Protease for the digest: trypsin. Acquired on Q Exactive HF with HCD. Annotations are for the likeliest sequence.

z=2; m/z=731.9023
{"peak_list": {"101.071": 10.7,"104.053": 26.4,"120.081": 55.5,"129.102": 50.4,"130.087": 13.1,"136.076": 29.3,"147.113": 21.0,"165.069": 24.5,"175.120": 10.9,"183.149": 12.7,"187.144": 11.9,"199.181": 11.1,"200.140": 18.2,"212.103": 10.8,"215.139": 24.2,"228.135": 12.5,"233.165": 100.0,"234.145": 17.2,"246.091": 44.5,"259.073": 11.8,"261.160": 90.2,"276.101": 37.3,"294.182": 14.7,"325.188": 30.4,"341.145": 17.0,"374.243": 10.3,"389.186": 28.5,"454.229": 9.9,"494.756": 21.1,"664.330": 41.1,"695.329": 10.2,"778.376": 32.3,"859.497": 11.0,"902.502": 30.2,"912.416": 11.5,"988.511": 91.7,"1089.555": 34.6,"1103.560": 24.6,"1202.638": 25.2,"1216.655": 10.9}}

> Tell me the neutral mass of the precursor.
1461.790 Da, where the mass equals 2 times (m/z − 1.00728).

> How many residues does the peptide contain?
Its length is 13 residues.

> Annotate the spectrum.
147.11 -> y1 +K | 294.18 -> y2 +F | 664.33 -> y6 | 778.38 -> y7 +N | 988.51 -> y9 +PI | 494.76 -> y9^2+ | 1089.56 -> y10 +T | 1202.64 -> y11 +I | 261.16 -> b2 +FI | 374.24 -> b3 +I | 129.10 -> y1-H2O | 130.09 -> y1-NH3 | 233.17 -> a2 | 187.14 -> internal IT-CO | 200.14 -> internal IN-CO | 212.10 -> internal NP | 215.14 -> internal IT | 228.14 -> internal IN | 325.19 -> internal PIN | 120.08 -> immonium F

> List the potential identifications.
FIITPINPSADFK (very high)

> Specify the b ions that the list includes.
b2 and b3.

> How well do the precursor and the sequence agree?
Referenced to the computed m/z of 731.9007, the error is +2.2 ppm.

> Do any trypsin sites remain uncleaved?
Count: 0.

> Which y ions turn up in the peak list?
y1, y2, y6, y7, y9, y10 and y11.